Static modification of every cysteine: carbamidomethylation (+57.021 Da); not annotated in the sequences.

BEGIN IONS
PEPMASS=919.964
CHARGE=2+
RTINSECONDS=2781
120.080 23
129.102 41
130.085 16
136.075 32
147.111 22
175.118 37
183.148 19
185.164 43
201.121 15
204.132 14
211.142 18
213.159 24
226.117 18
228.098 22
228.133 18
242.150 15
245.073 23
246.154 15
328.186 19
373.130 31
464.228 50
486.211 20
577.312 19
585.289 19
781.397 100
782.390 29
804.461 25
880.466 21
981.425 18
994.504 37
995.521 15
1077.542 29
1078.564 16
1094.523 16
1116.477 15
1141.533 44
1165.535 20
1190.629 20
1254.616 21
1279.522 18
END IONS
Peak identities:
175.118	y1 +R
246.154	y2 +A
464.228	y4 +SM
577.312	y5 +I
781.397	y7 +GF
880.466	y8 +V
994.504	y9 +N
1141.533	y10 +M[Oxidation]
1254.616	y11 +I
213.159	b2 +LV
328.186	b3 +D
585.289	b5 +EQ
1077.542	y10-CH4SO
1190.629	y11-CH4SO
185.164	a2
201.121	int IS
242.150	int QI
245.073	int DE
373.130	int DEQ
120.080	imm(F)
Possible identities:
1. LVDEQIM[Oxidation]NVGFISMAR (99%)
Modified residues: oxidation on M7
Calculated monoisotopic mass: 1837.9066 Da
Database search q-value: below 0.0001

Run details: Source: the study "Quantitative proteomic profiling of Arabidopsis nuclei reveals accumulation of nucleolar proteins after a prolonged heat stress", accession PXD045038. The sample derives from Arabidopsis thaliana. Experimental condition: strain: Col-0; material: seedling nuclei; time: 15-day-old seedlings; medium: MS medium with 1% sucrose; extract: nuclear protein extract. For digestion, trypsin was used. The mass spectrometer used for acquisition was Q Exactive Plus.